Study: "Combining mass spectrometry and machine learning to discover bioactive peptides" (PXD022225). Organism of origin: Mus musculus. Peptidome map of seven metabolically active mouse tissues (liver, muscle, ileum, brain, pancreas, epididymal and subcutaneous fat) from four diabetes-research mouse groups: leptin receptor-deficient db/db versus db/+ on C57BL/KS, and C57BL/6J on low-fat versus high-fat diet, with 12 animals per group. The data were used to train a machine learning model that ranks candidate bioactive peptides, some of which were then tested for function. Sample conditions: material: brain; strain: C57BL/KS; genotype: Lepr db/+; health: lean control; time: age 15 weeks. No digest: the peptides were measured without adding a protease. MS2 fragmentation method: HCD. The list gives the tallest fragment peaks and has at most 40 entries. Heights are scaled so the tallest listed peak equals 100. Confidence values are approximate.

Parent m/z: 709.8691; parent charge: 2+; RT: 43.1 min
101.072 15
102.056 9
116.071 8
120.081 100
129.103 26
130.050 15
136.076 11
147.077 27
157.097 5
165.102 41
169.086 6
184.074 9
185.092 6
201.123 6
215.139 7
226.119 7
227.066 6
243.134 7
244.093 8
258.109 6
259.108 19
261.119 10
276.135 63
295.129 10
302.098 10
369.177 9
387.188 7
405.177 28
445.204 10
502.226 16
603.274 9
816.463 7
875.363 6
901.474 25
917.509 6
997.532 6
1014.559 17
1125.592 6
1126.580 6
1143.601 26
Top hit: FQELGKLTGPSNQ, almost certain
Mods: none
Cleavages seen: 8 of 12
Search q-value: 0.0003
Source protein: Secretogranin-2 (Scg2, Q03517)
Location: 204-216
Organism: Mus musculus
Residues whose order the peaks leave open: F1-Q2, G5-L7, P10-S11
Labelled peaks: 147.077 y(1), 261.119 y(2), 445.204 y(4), 502.226 y(5), 603.274 y(6), 901.474 y(9), 1014.559 y(10), 1143.601 y(11), 276.135 b(2), 405.177 b(3), 816.463 b(7), 917.509 b(8), 130.050 y(1)-NH3, 244.093 y(2)-NH3, 997.532 y(10)-NH3, 1125.592 y(11)-H2O, 1126.580 y(11)-NH3, 259.108 b(2)-NH3, 157.097 int. PS-CO, 185.092 int. PS, 215.139 int. LT, 243.134 int. EL, 258.109 int. QE, 101.072 immonium Q, 102.056 immonium E, 120.081 immonium F